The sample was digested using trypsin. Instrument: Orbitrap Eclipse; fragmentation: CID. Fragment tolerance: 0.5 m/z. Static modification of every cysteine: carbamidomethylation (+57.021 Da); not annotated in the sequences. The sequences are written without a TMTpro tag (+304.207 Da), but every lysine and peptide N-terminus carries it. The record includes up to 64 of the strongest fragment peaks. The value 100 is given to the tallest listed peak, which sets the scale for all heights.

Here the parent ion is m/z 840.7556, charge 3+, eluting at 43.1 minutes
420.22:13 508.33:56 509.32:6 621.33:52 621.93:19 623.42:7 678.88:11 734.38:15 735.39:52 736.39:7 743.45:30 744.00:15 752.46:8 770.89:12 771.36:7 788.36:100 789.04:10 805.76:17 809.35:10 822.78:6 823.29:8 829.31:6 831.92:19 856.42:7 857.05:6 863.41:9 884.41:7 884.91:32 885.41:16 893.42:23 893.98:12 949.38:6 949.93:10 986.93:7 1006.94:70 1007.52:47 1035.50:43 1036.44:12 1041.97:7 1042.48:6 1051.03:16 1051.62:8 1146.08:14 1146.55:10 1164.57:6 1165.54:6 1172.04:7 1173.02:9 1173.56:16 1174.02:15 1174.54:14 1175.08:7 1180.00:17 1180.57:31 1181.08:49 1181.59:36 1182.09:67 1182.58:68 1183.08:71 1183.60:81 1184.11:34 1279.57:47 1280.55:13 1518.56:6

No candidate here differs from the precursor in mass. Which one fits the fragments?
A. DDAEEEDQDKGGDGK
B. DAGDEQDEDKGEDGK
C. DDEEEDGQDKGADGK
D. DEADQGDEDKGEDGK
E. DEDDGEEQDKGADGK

Pick D, DEADQGDEDKGEDGK. Matched b and y ion counts: 10 for A, 17 for B, 9 for C, 21 for D and 10 for E.

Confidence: 99%
Assignments:
- b13++, 1006.94
- y2, 508.33
- y6++, 621.33
- b4, 735.39
- b9, 1279.57
- b7 or b14++, 1035.50
- b11++, 884.91
- y8++, 743.45
- y11++, 893.42
- y14++, 1051.03
- y4-H2O or y8-H2O++, 734.38
- b1, 420.22
- b9 M+1, 1280.55
- y7++, 678.88
- y5, 809.35
- b12++, 949.93
- b8-H2O, 1146.55
- b5, 863.41
- y4, 752.46
- b10++, 856.42
- y14-H2O++, 1041.97
- b4 M+1, 736.39
- y3, 623.42
- y13++, 986.93
- b8, 1164.57
- b8 M+1, 1165.54
- y10++, 829.31